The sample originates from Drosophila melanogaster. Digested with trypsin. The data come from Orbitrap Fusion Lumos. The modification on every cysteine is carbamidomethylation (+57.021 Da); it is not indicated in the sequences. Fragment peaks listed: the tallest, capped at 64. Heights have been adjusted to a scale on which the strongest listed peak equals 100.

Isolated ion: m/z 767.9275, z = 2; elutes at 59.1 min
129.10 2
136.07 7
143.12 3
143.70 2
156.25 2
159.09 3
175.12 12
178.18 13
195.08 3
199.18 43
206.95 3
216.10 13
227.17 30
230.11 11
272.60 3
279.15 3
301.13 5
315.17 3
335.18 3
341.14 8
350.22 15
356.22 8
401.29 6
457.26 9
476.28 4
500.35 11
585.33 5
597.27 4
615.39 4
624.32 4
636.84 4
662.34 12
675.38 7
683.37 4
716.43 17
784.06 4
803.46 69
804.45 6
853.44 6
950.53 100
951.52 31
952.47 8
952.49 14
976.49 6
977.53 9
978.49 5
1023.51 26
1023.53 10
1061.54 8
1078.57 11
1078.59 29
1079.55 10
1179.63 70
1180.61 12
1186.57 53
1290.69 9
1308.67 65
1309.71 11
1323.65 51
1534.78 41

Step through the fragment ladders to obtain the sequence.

Precursor (2+) at m/z 767.9275: neutral mass 1533.840 Da.

y series, read from the C-terminus, starting from water plus a proton (19.018):
y1 175.12: +156.10 = R
y3 401.29: +226.17 = tentatively L/I + L/I
y4 500.35: +99.06 = V
y5 615.39: +115.04 = D
y6 716.43: +101.04 = T
y7 803.46: +87.03 = S
y8 950.53: +147.07 = F
y9 1078.59: +128.06 = Q
y10 1179.63: +101.04 = T
y11 1308.67: +129.04 = E
End of the y ladder to MH+: 226.18 = tentatively L/I + L/I

b ions in order from the N-terminus, measured from a proton (1.007):
b2 227.17: +226.16 = tentatively L/I + L/I
b3 356.22: +129.05 = E
b4 457.26: +101.04 = T

These steps get as far as {226.16}ETQFSTDV{226.17}R, leaving the gaps open.

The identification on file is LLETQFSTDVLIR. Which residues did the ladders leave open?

226.16 Da is LL, whose residues add up to 226.168.
226.17 Da is LI, whose residues add up to 226.168.
Calculated mass 1533.840 Da; observed 1533.840 Da.

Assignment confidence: 0.99
Peak annotations: 175.12 = y1, 199.18 = a2, 227.17 = b2, 230.11 = internal-TQ, 356.22 = b3, 401.29 = y3, 457.26 = b4, 500.35 = y4, 615.39 = y5, 716.43 = y6, 803.46 = y7, 950.53 = y8, 1078.59 = y9, 1179.63 = y10, 1290.69 = y11-H2O, 1308.67 = y11
Further peaks fit a co-eluting peptide: VLHYAVELFEGMK, 2+, precursor 768.40. Ions: 350.22 = b3, 952.47 = y8, 1186.57 = y10, 1323.65 = y11